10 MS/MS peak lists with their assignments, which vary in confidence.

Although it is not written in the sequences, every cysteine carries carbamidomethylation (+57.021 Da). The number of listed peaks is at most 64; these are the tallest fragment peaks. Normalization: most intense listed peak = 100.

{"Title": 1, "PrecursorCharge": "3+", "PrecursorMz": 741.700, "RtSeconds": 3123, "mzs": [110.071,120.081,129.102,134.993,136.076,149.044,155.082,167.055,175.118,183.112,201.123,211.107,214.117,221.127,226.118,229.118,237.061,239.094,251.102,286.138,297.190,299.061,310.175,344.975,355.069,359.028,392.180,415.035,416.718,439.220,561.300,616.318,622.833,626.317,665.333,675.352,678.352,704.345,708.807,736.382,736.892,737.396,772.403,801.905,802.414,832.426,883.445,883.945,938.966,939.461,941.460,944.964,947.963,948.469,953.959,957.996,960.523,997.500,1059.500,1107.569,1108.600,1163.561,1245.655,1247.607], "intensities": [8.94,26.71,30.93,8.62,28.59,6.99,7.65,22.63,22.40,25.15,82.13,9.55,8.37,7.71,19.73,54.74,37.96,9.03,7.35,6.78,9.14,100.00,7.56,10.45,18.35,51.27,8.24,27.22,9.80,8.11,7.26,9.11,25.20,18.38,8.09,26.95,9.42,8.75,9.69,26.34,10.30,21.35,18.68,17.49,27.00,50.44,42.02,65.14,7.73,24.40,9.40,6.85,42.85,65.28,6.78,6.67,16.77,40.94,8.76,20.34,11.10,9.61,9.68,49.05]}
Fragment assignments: 175.118 -> y1, 832.426 -> y7, 416.718 -> y7++, 960.523 -> y8, 622.833 -> y10++, 801.905 -> y13++, 883.445 -> y14++, 947.963 -> y15++, 997.500 -> y16++, 665.333 -> y16+++, 229.118 -> b2, 938.966 -> y15-H2O++, 211.107 -> b2-H2O, 310.175 -> b3-H2O, 439.220 -> b4-H2O, 201.123 -> a2, 226.118 -> internal PQ, 392.180 -> internal VEY, 110.071 -> imm(H), 120.081 -> imm(F), 136.076 -> imm(Y), 802.414 -> y13++ isotope, 883.945 -> y14++ isotope, 939.461 -> y15-H2O++ isotope, 948.469 -> y15++ isotope
Best hit: EVVEYMVQHFKPQIFGDR with an M+1 precursor
Posterior probability: 90%
Formula: C102H152N26O28S

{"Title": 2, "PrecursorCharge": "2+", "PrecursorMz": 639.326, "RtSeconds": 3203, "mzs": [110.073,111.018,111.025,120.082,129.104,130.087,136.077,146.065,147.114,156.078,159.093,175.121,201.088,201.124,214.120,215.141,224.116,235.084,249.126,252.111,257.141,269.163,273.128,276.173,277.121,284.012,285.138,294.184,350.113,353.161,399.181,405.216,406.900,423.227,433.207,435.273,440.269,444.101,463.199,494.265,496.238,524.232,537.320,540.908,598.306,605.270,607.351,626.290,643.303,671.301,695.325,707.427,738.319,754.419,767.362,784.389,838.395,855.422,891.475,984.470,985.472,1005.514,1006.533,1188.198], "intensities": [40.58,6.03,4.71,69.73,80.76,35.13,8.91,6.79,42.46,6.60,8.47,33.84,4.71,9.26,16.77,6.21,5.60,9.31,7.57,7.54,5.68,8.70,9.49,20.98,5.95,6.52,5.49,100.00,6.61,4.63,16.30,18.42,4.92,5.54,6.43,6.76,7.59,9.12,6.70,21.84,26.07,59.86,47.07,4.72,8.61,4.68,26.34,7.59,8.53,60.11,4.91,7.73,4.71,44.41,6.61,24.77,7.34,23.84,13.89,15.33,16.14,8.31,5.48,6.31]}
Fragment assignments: 147.114 -> y1, 294.184 -> y2, 423.227 -> y3, 494.265 -> y4, 607.351 -> y5, 754.419 -> y6, 891.475 -> y7, 1005.514 -> y8, 273.128 -> b2, 524.232 -> b4, 671.301 -> b5, 784.389 -> b6, 855.422 -> b7, 984.470 -> b8, 129.104 -> y1-H2O, 130.087 -> y1-NH3, 276.173 -> y2-H2O, 405.216 -> y3-H2O, 767.362 -> b6-NH3, 838.395 -> b7-NH3, 146.065 -> a1, 496.238 -> a4, 643.303 -> a5, 201.088 -> internal AE, 214.120 -> internal VN, 224.116 -> internal NH-CO, 249.126 -> internal EF-CO, 252.111 -> internal NH, 257.141 -> internal HF-CO, 277.121 -> internal EF, 285.138 -> internal HF, 399.181 -> internal NHF, 110.073 -> imm(H), 120.082 -> imm(F), 985.472 -> b8 isotope
Best hit: [Acetyl]-MVNHFIAEFK
Posterior probability: 99%
Formula: C60H88N14O15S

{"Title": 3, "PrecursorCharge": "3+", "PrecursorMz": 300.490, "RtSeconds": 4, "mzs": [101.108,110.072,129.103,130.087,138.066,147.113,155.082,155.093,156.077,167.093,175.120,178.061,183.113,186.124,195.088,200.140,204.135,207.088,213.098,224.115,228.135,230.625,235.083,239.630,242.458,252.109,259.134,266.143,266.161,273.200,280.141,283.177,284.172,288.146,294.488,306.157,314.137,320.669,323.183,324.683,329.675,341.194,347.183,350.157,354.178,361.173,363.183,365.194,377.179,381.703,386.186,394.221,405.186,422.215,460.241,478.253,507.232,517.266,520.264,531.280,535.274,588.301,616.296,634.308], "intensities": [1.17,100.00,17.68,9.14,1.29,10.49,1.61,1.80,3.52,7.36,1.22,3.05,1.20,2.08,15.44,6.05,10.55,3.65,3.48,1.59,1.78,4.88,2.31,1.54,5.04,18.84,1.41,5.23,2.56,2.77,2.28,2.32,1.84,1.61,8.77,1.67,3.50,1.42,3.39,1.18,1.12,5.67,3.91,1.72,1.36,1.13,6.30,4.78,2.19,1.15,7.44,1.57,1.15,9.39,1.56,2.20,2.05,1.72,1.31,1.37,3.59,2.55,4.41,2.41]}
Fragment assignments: 147.113 -> y1, 284.172 -> y2, 341.194 -> y3, 478.253 -> y4, 239.630 -> y4++, 535.274 -> y5, 324.683 -> y6++, 381.703 -> y7++, 252.109 -> b2, 365.194 -> b3, 422.215 -> b4, 280.141 -> b5++, 616.296 -> b6, 377.179 -> b7++, 129.103 -> y1-H2O, 130.087 -> y1-NH3, 266.161 -> y2-H2O, 323.183 -> y3-H2O, 460.241 -> y4-H2O, 235.083 -> b2-NH3, 347.183 -> b3-H2O, 405.186 -> b4-NH3, 224.115 -> a2, 394.221 -> a4, 588.301 -> a6, 294.488 -> p-H2O+++, 167.093 -> internal GH-CO, 195.088 -> internal GH, 200.140 -> internal NL-CO, 228.135 -> internal NL, 101.108 -> imm(K), 110.072 -> imm(H)
Best hit: HNLGHGHK
Posterior probability: 99%
Formula: C38H58N16O10

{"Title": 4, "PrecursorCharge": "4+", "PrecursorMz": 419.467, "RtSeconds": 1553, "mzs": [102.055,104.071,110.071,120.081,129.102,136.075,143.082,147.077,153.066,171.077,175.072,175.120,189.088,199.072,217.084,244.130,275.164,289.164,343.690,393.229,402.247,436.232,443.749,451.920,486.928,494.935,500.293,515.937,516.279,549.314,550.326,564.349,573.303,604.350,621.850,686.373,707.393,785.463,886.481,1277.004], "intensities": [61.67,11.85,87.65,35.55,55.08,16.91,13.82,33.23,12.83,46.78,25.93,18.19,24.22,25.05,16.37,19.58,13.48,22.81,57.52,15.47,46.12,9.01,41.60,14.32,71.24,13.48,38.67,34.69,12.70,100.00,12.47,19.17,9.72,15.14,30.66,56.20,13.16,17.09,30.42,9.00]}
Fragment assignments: 175.120 -> y1, 289.164 -> y2, 402.247 -> y3, 549.314 -> y4, 275.164 -> y4++, 686.373 -> y5, 343.690 -> y5++, 393.229 -> y6++, 886.481 -> y7, 443.749 -> y7++, 500.293 -> y8++, 564.349 -> y9++, 621.850 -> y10++, 486.928 -> y12+++, 515.937 -> y13+++, 217.084 -> b2, 199.072 -> b2-H2O, 102.055 -> a1, 189.088 -> a2, 147.077 -> internal SS-CO, 175.072 -> internal SS, 244.130 -> internal DK, 110.071 -> imm(H), 120.081 -> imm(F)
Best hit: [Acetyl]-SSSEDKITVHFINR
Posterior probability: 99%
Formula: C72H115N21O25

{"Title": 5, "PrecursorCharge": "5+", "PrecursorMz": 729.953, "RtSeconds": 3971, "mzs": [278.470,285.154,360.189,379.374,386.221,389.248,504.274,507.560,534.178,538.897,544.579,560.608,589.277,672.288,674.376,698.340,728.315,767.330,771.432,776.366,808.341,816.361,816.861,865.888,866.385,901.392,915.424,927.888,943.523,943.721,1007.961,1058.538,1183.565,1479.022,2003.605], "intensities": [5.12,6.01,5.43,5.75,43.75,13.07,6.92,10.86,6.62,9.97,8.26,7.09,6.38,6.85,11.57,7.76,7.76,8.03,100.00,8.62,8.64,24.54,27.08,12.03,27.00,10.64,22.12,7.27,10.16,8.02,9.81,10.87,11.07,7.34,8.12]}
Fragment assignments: 389.248 -> y3, 504.274 -> y4, 674.376 -> y6, 771.432 -> y7, 386.221 -> y7++, 943.523 -> y9, 1058.538 -> y10, 767.330 -> b6, 816.361 -> b13++, 544.579 -> b13+++, 865.888 -> b14++, 915.424 -> b15++, 1007.961 -> b17++, 776.366 -> b20+++, 901.392 -> b23+++, 285.154 -> internal VGQ, 816.861 -> b13++ isotope, 866.385 -> b14++ isotope
Best hit: KNHEEEMKEFSNQVVGQVNVEMDATPGIDLTR with an M+1 precursor
Posterior probability: 90%
Formula: C153H246N44O55S2

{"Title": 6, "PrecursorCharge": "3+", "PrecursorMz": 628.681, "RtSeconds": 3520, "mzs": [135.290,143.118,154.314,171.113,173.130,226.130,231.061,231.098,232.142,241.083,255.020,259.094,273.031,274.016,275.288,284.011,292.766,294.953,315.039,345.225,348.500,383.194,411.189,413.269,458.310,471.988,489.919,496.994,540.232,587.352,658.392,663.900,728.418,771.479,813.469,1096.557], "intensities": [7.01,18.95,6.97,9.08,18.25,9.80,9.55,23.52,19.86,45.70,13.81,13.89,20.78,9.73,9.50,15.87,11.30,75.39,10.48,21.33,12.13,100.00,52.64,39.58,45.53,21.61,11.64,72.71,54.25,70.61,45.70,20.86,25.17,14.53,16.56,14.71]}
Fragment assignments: 232.142 -> y2, 345.225 -> y3, 458.310 -> y4, 587.352 -> y5, 658.392 -> y6, 771.479 -> y7, 663.900 -> y12++, 728.418 -> y13++, 813.469 -> y15++, 259.094 -> b2, 241.083 -> b2-H2O, 411.189 -> b4-H2O, 540.232 -> b5-H2O, 231.098 -> a2, 143.118 -> internal GL-CO, 171.113 -> internal GL
Best hit: EEGLEAQISRLAELIGR
Posterior probability: 99%
Formula: C80H138N24O28

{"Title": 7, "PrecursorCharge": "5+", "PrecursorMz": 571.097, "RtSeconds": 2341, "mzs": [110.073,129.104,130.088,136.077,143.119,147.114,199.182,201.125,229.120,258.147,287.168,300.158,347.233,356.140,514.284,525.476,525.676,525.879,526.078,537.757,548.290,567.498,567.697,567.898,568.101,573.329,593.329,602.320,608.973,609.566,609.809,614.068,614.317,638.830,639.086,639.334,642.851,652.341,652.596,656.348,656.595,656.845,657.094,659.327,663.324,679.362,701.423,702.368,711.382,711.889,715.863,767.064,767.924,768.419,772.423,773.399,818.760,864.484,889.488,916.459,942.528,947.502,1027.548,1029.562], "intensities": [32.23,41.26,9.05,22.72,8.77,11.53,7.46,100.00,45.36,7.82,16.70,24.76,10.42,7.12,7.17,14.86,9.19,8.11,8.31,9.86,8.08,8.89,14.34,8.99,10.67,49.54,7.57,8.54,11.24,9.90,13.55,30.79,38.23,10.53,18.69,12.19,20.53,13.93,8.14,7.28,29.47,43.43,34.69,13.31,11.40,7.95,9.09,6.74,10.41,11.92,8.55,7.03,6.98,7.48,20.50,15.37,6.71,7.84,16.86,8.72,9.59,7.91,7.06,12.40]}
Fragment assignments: 147.114 -> y1, 347.233 -> y3, 573.329 -> y5, 287.168 -> y5++, 701.423 -> y6, 864.484 -> y7, 1027.548 -> y8, 514.284 -> y8++, 642.851 -> y11++, 711.382 -> y12++, 767.924 -> y13++, 889.488 -> y16++, 593.329 -> y16+++, 525.476 -> y24^5, 229.120 -> b2, 300.158 -> b3, 537.757 -> b10++, 659.327 -> b13++, 715.863 -> b14++, 608.973 -> b18+++, 663.324 -> b19+++, 129.104 -> y1-H2O, 130.088 -> y1-NH3, 702.368 -> y12-H2O++, 201.125 -> a2, 567.498 -> p-H2O^5, 567.697 -> p-NH3^5, 258.147 -> internal SGI, 110.073 -> imm(H), 136.077 -> imm(Y), 525.676 -> y24^5 isotope, 525.879 -> y24^5 2nd isotope, 526.078 -> y24^5 3rd isotope, 567.898 -> p-NH3^5 isotope, 568.101 -> p-NH3^5 2nd isotope, 711.889 -> y12++ isotope, 768.419 -> y13++ isotope
Best hit: DLAVHQTGHN[Deamidated]SGVIHSGIYYKPESLK
Posterior probability: 55%
Also possible: DLAVHQ[Deamidated]TGHNSGVIHSGIYYKPESLK (confidence 35%)

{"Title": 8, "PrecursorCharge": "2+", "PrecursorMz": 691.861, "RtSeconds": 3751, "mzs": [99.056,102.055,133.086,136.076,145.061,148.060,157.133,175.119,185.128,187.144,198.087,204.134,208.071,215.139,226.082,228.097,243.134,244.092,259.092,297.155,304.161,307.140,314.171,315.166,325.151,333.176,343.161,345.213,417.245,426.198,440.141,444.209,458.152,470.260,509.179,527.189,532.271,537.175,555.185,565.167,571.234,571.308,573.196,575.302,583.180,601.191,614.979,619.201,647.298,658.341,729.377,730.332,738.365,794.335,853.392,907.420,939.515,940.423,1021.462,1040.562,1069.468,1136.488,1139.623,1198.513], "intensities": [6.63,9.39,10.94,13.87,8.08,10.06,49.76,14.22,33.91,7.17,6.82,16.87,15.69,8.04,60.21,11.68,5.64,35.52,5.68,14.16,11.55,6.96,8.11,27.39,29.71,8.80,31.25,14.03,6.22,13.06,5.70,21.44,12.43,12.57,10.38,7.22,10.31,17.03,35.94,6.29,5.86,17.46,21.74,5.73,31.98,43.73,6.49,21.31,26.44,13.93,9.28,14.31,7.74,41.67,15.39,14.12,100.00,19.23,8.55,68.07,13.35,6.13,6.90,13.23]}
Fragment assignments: 345.213 -> y3, 571.308 -> y5, 658.341 -> y6, 729.377 -> y7, 939.515 -> y9, 470.260 -> y9++, 1040.562 -> y10, 1139.623 -> y11, 244.092 -> b2, 343.161 -> b3, 444.209 -> b4, 226.082 -> b2-H2O, 325.151 -> b3-H2O, 426.198 -> b4-H2O, 315.166 -> a3, 102.055 -> imm(E)
Best hit: [Acetyl]-NSVTPLASPEPTK
Posterior probability: 99%
Formula: C60H99N15O22

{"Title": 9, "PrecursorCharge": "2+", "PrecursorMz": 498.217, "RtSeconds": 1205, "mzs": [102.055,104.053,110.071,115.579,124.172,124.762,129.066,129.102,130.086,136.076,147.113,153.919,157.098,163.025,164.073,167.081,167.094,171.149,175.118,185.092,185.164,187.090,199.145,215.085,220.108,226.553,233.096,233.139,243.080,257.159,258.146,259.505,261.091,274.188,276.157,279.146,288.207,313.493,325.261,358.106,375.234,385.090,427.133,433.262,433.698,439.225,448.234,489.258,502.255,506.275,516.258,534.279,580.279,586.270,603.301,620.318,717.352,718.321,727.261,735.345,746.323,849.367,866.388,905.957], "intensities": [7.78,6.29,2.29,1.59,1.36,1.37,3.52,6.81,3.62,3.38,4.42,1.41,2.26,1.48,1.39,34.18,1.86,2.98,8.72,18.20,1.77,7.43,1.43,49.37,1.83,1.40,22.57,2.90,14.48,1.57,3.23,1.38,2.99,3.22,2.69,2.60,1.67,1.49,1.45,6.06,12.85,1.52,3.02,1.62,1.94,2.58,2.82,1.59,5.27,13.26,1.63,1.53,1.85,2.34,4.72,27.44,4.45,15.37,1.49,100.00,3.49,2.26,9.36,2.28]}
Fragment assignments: 175.118 -> y1, 274.188 -> y2, 375.234 -> y3, 506.275 -> y4, 620.318 -> y5, 735.345 -> y6, 866.388 -> y7, 433.698 -> y7++, 261.091 -> b2, 257.159 -> y2-NH3, 718.321 -> y6-NH3, 849.367 -> y7-NH3, 243.080 -> b2-H2O, 358.106 -> b3-H2O, 102.055 -> a1, 233.096 -> a2, 104.053 -> imm(M)
Best hit: [Acetyl]-SMDNMTVR
Posterior probability: 99%
Formula: C38H66N12O15S2

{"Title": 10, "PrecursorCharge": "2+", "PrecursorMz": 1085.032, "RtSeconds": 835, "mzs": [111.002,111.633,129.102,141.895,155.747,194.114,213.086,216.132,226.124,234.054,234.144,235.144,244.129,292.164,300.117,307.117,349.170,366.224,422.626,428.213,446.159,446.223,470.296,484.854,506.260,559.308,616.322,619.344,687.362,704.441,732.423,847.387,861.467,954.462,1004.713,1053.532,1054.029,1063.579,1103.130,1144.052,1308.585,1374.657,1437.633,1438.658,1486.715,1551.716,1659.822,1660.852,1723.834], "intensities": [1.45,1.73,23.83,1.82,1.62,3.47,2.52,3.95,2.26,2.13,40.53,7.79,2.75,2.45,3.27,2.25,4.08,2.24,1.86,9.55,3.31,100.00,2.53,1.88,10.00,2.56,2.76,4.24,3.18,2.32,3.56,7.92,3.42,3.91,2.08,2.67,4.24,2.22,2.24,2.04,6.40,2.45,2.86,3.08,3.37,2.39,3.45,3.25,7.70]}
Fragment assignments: 234.144 -> y2, 349.170 -> y3, 446.223 -> y4, 559.308 -> y5, 616.322 -> y6, 687.362 -> y7, 847.387 -> y8, 1308.585 -> y12, 1437.633 -> y13, 506.260 -> b4, 619.344 -> b5, 732.423 -> b6, 861.467 -> b7, 1723.834 -> b15, 129.102 -> y1-H2O, 216.132 -> y2-H2O, 428.213 -> y4-H2O, 1486.715 -> y14-CH4SO, 1659.822 -> b15-CH4SO, 235.144 -> a2, 213.086 -> internal PD, 244.129 -> internal KD, 292.164 -> internal YK, 300.117 -> internal PDS, 470.296 -> internal KDLL
Best hit: VYKDLLENSM[Oxidation]LCAGIPDSK
Posterior probability: 99%
Formula: C93H153N23O32S2

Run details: The specimen is from Homo sapiens. Digestion was done with trypsin. Fragmented by HCD.